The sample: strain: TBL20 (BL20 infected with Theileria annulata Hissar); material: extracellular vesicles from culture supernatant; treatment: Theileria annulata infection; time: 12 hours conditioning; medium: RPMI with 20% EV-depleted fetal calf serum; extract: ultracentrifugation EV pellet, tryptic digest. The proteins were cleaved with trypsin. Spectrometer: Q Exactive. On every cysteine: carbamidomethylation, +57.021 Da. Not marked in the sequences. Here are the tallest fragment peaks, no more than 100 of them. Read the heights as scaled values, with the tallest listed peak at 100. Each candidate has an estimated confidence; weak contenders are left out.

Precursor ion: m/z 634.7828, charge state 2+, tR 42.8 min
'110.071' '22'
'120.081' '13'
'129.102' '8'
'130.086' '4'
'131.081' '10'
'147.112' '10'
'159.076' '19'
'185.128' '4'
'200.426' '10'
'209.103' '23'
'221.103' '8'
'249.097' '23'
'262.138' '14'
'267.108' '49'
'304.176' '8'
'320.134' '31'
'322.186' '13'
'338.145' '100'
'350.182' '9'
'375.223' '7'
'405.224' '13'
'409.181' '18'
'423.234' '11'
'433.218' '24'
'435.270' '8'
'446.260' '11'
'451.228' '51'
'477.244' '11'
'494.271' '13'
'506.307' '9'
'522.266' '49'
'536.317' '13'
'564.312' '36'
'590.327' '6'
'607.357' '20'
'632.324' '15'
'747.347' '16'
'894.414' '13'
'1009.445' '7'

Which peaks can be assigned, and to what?
y1 at 147.112; y2 at 262.138; y3 at 375.223; y4 at 446.260; y6 at 632.324; y7 at 747.347; y8 at 894.414; y9 at 1009.445; b2 at 159.076; y1-H2O at 129.102; y1-NH3 at 130.086; a2 at 131.081; Imm-F at 120.081

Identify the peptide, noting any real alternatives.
{"TGTDFDADALDK": 0.99}

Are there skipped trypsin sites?
The peptide contains none.

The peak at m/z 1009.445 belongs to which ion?
m/z 1009.445: y9, the last 9 residues (DFDADALDK), charge 1+.